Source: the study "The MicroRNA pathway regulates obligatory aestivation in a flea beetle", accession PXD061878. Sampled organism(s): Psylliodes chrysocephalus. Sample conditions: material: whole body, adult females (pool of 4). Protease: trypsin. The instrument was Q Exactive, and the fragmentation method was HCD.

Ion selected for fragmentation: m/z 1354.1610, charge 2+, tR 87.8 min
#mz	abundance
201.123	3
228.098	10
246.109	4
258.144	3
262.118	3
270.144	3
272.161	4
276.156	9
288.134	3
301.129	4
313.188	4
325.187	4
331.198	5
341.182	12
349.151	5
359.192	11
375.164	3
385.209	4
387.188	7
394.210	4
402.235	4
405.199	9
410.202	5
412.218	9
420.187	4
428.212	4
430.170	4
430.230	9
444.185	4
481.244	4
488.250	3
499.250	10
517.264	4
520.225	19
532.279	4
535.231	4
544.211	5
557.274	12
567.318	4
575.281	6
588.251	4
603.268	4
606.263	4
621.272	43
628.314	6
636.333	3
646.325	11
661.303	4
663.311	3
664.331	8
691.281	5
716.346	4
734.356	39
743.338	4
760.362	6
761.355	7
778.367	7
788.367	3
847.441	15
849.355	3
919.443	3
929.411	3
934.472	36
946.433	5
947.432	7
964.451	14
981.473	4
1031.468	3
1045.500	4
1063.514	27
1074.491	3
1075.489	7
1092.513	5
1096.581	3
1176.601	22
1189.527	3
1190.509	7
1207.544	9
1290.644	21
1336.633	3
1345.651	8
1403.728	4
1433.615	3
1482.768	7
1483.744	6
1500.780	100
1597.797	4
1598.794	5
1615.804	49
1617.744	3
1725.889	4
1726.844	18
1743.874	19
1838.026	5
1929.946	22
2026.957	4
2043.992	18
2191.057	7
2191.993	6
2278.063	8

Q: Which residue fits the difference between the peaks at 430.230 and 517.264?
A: The match is serine (S): gap 87.034, residue mass 87.032.

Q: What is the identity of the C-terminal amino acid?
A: Residue: lysine (K).

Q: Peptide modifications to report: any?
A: No, none to report.

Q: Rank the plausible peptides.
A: ASSLASFNWQDPLNLESLLTDEEK [0.99]

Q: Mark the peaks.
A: SL internal at 201.12; b3-H2O at 228.10; b3 at 246.11; y2-H2O at 258.14; FN internal at 262.12; SLA internal at 272.16; y2 at 276.16; NW internal at 301.13; PLN internal at 325.19; a4 at 331.20; b4-H2O at 341.18; SFN internal at 349.15; b4 at 359.19; y3-H2O at 387.19; a5 at 402.24; y3 at 405.20; b5-H2O at 412.22; ASFN internal at 420.19; WQD internal at 430.17; b5 at 430.23; b6-H2O at 499.25; b6 at 517.26; y4 at 520.23; SFNW internal at 535.23; NWQD internal at 544.21; PLNLE internal at 567.32; y5-H2O at 603.27; y5 at 621.27; a7 at 636.33; b7-H2O at 646.33; b7 at 664.33; y6-H2O at 716.35; y6 at 734.36; b8-H2O at 760.36; b8 at 778.37; y7 at 847.44; y8 at 934.47; b9-NH3 at 947.43; b9 at 964.45; y9-H2O at 1045.50; y9 at 1063.51; b10-NH3 at 1075.49; b10 at 1092.51; y10 at 1176.60; b11-H2O at 1189.53; b11-NH3 at 1190.51; b11 at 1207.54; y11 at 1290.64; prec-NH3²⁺ at 1345.65; y12 at 1403.73; y13-H2O at 1482.77; y13-NH3 at 1483.74; y13 at 1500.78; y14-H2O at 1597.80; y14-NH3 at 1598.79; y14 at 1615.80; y15-NH3 at 1726.84; y15 at 1743.87; y16 at 1929.95; y17-NH3 at 2026.96; y17 at 2043.99; y18 at 2191.06

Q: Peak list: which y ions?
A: y2, y3, y4, y5, y6, y7, y8, y9, y10, y11, y12, y13, y14, y15, y16, y17 and y18.

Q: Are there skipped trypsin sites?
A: The peptide contains none.

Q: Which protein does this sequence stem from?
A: glutaryl-CoA dehydrogenase (ETF) (PSYICH_LOCUS12189, A0A9P0D6V2), residues 31 to 54.